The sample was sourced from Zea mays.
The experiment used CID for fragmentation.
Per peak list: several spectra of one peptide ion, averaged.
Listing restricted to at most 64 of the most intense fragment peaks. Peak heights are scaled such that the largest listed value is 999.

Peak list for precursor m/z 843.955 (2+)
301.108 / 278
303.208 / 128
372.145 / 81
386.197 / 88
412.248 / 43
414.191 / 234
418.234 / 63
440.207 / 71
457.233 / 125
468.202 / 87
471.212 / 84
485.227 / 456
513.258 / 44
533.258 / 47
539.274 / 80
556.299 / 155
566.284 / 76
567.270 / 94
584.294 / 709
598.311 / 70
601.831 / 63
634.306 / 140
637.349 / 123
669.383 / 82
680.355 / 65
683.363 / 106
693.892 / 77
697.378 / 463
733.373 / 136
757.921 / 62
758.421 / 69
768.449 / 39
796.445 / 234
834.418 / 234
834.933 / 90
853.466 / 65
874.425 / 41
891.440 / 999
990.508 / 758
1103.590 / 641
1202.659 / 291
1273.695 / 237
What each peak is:
b3: 301.108
y2: 303.208
a4: 386.197
internal QIAV: 412.248
b4: 414.191
y3: 418.234
a5: 457.233
b5-NH3: 468.202
b5: 485.227
y4: 533.258
a6: 556.299
b6-H2O: 566.284
b6-NH3: 567.270
b6: 584.294
y11^2: 601.831
y5: 634.306
y12^2: 637.349
a7: 669.383
b7-NH3: 680.355
y13^2: 693.892
b7: 697.378
y6: 733.373
y14^2: 757.921
y14^2 iso1: 758.421
a8: 768.449
b8: 796.445
y7: 834.418
precursor-H2O^2: 834.933
b9: 853.466
y8: 891.440
y9: 990.508
y10: 1103.590
y11: 1202.659
y12: 1273.695
Peptide candidates:
- GDQIAVIVGTVTDDKR, probability 0.99
Molecular formula: C71H123N21O26; Calculated monoisotopic mass: 1685.8948 Da; Intensity explained: 93%; Bond coverage: 13 of 15; Order taken from the database: G1-D2, K15-R16